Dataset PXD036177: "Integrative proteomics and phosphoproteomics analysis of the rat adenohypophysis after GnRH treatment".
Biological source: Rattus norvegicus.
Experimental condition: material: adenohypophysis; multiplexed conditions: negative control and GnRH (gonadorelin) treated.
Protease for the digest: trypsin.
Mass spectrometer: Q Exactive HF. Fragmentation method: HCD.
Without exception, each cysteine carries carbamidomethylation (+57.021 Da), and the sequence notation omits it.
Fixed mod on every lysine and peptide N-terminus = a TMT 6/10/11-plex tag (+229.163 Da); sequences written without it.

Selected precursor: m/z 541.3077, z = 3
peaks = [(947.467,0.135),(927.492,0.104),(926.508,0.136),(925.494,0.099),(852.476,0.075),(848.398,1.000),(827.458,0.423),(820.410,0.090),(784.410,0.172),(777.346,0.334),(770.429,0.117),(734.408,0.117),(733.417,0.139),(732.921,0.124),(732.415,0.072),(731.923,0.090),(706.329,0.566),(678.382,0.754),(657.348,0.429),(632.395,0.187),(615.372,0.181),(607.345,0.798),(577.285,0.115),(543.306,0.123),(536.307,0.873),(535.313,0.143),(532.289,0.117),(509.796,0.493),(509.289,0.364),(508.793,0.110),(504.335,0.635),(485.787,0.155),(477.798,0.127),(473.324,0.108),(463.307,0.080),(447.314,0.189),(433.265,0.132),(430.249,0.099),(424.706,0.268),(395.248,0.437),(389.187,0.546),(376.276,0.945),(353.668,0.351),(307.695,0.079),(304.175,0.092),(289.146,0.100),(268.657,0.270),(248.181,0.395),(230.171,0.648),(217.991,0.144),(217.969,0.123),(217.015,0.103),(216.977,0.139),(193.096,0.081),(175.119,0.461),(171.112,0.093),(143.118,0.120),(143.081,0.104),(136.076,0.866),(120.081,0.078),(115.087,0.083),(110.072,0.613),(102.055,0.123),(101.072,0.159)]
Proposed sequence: NAQNLGYQGAK - 0.99
PTMs: only the fixed ones
Theoretical neutral mass: 1620.8989 Da
Precursor mass error: +1.4 ppm
Protein: Protein-glucosylgalactosylhydroxylysine glucosidase (Pgghg, A6HXL9)
Protein's organism: Rattus norvegicus
Precursor neutral mass: 1620.901 Da
Order not shown by the fragments: N1-Q3
Fragment annotation: 376.276 = y1; 447.314 = y2; 504.335 = y3; 632.395 = y4; 852.476 = y6; 543.306 = b3; 657.348 = b4; 770.429 = b5; 827.458 = b6; 615.372 = y4-NH3; 535.313 = parent-H2O^3; 101.072 = Imm-Q; 136.076 = Imm-Y; 230.171 = intact tag
Probably co-isolated: AEM(ox)EAAVAACK (3+), giving 430.249 = b2; 536.307 = y2; 577.285 = b3; 607.345 = y3; 678.382 = y4; 706.329 = b4; 848.398 = b6; 947.467 = b7